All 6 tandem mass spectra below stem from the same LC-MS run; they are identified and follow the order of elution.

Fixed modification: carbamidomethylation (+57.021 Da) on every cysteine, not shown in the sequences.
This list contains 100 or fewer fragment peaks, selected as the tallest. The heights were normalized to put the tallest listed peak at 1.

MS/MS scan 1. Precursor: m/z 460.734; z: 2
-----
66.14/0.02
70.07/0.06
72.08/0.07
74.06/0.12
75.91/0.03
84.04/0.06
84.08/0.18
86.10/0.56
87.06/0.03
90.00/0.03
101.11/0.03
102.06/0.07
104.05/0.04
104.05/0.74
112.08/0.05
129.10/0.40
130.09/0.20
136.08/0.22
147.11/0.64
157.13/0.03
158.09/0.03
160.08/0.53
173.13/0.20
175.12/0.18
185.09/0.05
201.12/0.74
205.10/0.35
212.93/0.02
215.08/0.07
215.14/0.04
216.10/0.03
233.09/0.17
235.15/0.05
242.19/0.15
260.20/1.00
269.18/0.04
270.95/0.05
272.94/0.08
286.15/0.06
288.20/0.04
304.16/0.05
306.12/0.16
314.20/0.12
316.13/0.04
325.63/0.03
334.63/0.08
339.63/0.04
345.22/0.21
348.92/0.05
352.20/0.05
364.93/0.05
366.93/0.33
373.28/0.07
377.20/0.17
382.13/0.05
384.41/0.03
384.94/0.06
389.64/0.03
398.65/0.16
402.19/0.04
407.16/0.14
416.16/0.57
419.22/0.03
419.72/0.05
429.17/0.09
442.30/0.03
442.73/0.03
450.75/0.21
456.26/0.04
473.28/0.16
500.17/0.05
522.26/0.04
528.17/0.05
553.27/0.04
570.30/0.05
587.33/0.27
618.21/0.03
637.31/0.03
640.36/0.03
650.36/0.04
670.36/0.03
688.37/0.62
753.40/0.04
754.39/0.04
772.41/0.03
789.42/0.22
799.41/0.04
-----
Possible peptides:
#1 MTTNQGLR (prob. 0.99)
Modifications: none; Elemental formula: C36H65N13O13S; Monoisotopic mass: 919.4546 Da; Residues whose order the peaks leave open: none
Identified fragments: {"74.06": "Imm-T", "84.04": "Imm-Q-NH3", "86.10": "Imm-L/I", "87.06": "Imm-N", "104.05": "Imm-M", "158.09": "y1-NH3", "175.12": "y1", "205.10": "a2", "215.08": "b2-H2O", "233.09": "b2", "288.20": "y2", "316.13": "b3-H2O", "345.22": "y3", "456.26": "y4-NH3", "473.28": "y4", "570.30": "y5-NH3", "587.33": "y5", "670.36": "y6-H2O", "688.37": "y6", "789.42": "y7"}

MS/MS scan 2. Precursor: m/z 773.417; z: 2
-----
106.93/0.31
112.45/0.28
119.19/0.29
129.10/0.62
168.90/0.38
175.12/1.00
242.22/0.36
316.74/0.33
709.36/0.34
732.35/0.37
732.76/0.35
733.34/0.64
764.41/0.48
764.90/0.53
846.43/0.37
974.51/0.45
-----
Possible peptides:
#1 KEGGSLKLENLSDR (prob. 0.90)
Modifications: none; Elemental formula: C64H112N20O24; Monoisotopic mass: 1544.8158 Da; Residues whose order the peaks leave open: E2-L6, E9-D13
Identified fragments: {"175.12": "y1", "709.36": "y13++", "733.34": "y6", "764.41": "parent-H2O++", "764.90": "parent-NH3++", "846.43": "y7", "974.51": "y8"}

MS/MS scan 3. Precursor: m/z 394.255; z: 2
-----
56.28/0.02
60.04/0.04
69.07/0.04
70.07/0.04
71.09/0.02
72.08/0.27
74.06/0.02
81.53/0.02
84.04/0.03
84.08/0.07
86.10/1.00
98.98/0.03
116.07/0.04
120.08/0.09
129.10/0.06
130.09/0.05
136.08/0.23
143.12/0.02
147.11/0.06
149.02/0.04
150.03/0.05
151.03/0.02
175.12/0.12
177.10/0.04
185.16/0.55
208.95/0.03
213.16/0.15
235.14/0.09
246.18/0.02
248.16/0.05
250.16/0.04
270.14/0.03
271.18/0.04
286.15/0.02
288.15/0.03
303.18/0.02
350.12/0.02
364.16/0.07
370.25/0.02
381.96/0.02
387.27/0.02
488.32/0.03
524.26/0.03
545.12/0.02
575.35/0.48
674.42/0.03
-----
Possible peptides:
#1 IVSTVLR (prob. 0.98)
Modifications: none; Elemental formula: C35H66N10O10; Monoisotopic mass: 786.4963 Da; Residues whose order the peaks leave open: V5-L6
Identified fragments: {"60.04": "Imm-S", "72.08": "Imm-V", "74.06": "Imm-T", "86.10": "Imm-L/I", "175.12": "y1", "185.16": "a2", "213.16": "b2", "270.14": "int(VST-H2O)", "271.18": "y2-NH3", "288.15": "int(VST)", "370.25": "y3-NH3", "387.27": "y3", "488.32": "y4", "575.35": "y5", "674.42": "y6"}

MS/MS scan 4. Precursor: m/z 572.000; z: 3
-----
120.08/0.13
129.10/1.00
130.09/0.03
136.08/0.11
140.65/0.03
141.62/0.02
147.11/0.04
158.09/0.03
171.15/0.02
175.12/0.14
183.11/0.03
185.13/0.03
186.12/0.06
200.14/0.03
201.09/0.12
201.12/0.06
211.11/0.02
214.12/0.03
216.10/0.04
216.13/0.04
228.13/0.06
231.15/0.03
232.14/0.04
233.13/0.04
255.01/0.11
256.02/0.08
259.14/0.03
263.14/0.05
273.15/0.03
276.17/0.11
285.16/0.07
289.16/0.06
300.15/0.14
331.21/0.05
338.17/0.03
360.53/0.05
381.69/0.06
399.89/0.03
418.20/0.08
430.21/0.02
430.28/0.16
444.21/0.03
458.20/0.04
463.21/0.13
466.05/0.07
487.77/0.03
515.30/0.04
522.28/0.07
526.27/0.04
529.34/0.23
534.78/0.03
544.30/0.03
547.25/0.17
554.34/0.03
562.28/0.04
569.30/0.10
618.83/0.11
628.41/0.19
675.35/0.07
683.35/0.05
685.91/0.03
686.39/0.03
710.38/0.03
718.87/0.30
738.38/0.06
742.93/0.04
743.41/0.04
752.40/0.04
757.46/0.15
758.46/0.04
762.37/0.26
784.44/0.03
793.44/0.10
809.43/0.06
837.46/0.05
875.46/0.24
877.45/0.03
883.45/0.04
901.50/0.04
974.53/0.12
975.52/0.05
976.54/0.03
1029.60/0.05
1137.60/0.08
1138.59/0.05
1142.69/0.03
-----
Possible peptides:
#1 KTNIDLSGKEVVVVGR (prob. 0.99)
Modifications: none; Elemental formula: C74H132N22O24; Monoisotopic mass: 1712.9785 Da; Residues whose order the peaks leave open: I4-D5, S7-K9
Identified fragments: {"158.09": "y1-NH3", "175.12": "y1", "232.14": "y2", "331.21": "y3", "430.28": "y4", "515.30": "y10++", "529.34": "y5", "534.78": "b10-H2O++", "628.41": "y6", "685.91": "y13++", "742.93": "y14++", "757.46": "y7", "784.44": "y15-H2O++", "793.44": "y15++", "1029.60": "y10", "1142.69": "y11"}
Probably mixed in: FKAEVYVLSKEEGGR (3+), giving b2 276.17, y3 289.16, y4 418.20, y5 547.25, b6 738.38, y7 762.37, y8 875.46, y9 974.53

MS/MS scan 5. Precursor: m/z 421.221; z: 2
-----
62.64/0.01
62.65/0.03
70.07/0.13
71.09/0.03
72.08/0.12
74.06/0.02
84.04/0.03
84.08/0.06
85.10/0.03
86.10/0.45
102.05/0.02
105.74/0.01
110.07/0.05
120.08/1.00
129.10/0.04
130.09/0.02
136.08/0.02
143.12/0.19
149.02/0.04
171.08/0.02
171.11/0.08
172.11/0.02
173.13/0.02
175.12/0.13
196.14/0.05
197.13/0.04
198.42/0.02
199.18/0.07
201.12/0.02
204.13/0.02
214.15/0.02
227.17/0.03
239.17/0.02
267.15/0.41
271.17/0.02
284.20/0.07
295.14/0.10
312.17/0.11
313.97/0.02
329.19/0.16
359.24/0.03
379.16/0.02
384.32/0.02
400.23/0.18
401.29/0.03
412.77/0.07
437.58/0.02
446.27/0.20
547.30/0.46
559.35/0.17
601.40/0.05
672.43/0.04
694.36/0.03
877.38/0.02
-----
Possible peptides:
#1 FFFAPGR (prob. 0.99)
Modifications: none; Elemental formula: C43H56N10O8; Monoisotopic mass: 840.4283 Da; Residues whose order the peaks leave open: P5-G6
Identified fragments: {"70.07": "Imm-P", "120.08": "Imm-F", "175.12": "y1", "267.15": "a2", "295.14": "b2", "312.17": "y3-NH3", "329.19": "y3", "400.23": "y4", "547.30": "y5", "694.36": "y6"}
Probably mixed in: GLLISAIR (2+), giving b2 171.11, b3 284.20, y3 359.24, y4 446.27, y5 559.35

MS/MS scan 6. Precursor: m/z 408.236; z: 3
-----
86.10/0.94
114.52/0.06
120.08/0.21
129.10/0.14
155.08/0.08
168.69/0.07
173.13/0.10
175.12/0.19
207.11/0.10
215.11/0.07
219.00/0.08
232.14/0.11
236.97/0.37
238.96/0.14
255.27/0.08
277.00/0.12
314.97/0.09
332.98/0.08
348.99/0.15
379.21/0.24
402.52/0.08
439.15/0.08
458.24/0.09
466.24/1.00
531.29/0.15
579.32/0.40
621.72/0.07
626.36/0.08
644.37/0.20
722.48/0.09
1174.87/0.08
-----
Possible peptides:
#1 TKGPFLLSFGR (prob. 0.99)
Modifications: none; Elemental formula: C58H91N15O14; Monoisotopic mass: 1221.6870 Da; Residues whose order the peaks leave open: T1-F5
Identified fragments: {"86.10": "Imm-L/I", "120.08": "Imm-F", "155.08": "int(GP)", "175.12": "y1", "215.11": "y2-NH3", "232.14": "y2", "379.21": "y3", "466.24": "y4", "531.29": "b5", "579.32": "y5", "626.36": "b6-H2O", "644.37": "b6"}

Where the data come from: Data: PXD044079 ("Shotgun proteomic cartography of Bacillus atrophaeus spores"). Species of origin: Bacillus atrophaeus ATCC 9372. Conditions of this sample: strain: ATCC 9372; material: spores; extract: SDS-PAGE single band, trypsin digest. The proteins had been digested by trypsin. Instrument = Q Exactive HF.